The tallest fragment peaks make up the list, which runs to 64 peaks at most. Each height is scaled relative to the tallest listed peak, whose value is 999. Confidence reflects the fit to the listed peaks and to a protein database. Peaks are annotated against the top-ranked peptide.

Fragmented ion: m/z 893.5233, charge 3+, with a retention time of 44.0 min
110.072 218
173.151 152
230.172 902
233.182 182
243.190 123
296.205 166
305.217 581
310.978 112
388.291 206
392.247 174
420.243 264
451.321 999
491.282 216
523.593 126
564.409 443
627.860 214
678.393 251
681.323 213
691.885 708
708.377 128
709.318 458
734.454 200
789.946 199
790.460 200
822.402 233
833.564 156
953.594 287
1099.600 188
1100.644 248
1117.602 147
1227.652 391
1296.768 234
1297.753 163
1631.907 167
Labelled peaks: y1 +K[TMTpro] 451.321, y2 +I 564.409, y7 1100.644, y9 +PV 1296.768, b1 +[TMTpro]-D 420.243, b3 +C[Carbamidomethyl]E 709.318, b4 +I 822.402, b5++ +K[TMTpro] 627.860, b6++ +Q 691.885, b8++ +PV 789.946, a1 392.247, a3 681.323, whole tag 305.217
Sequences that fit: {"[TMTpro]-DC[Carbamidomethyl]EIK[TMTpro]QPVFGANFIK[TMTpro]": 0.90}
Mods: a TMTpro tag on the N-terminus, carbamidomethylation on C2, a TMTpro tag on K5 and a TMTpro tag on K15; Theoretical neutral mass: 2677.5083 Da; Precursor error: +14.8 ppm; Explained intensity: 51%; Bonds covered: 8 of 14; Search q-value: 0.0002; Source protein: WW domain-binding protein 2 (Wbp2, P97765); Species: Mus musculus; Neutral mass: 2677.548 Da; Order taken from the database: C2-E3, P7-V8, F9-F13

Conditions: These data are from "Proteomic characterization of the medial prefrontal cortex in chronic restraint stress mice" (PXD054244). The biological material was derived from Mus musculus. Experimental condition: material: medial prefrontal cortex. Digestion protease: trypsin. The instrument in this experiment was Orbitrap Fusion Lumos.